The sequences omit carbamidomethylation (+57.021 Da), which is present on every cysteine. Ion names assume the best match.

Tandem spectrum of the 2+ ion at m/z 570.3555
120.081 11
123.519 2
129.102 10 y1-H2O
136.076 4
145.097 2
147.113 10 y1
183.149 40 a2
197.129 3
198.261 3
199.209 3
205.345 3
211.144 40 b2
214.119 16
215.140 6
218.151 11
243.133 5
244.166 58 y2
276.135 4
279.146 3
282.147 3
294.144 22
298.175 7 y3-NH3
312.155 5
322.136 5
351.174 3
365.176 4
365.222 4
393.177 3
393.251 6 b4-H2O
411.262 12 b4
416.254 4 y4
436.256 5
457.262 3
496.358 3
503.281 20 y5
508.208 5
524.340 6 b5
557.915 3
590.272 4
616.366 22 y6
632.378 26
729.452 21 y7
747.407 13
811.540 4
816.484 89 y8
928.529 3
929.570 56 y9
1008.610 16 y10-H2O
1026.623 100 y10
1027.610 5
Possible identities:
1. LPLSLISTAPK: confident, 99%
PTMs: none
Monoisotopic mass: 1138.6962 Da
Backbone bonds with an ion: 9 of 10
Residues whose order the peaks leave open: T8-A9

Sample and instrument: Organisms in this study: Spodoptera frugiperda and Trichoplusia ni. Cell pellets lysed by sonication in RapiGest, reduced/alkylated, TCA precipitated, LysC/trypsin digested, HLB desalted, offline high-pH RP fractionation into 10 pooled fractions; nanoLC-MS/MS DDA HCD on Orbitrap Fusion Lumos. The digesting enzyme was trypsin. Multiply charged fragments may be listed at their singly charged m/z, since the data were charge-deconvoluted.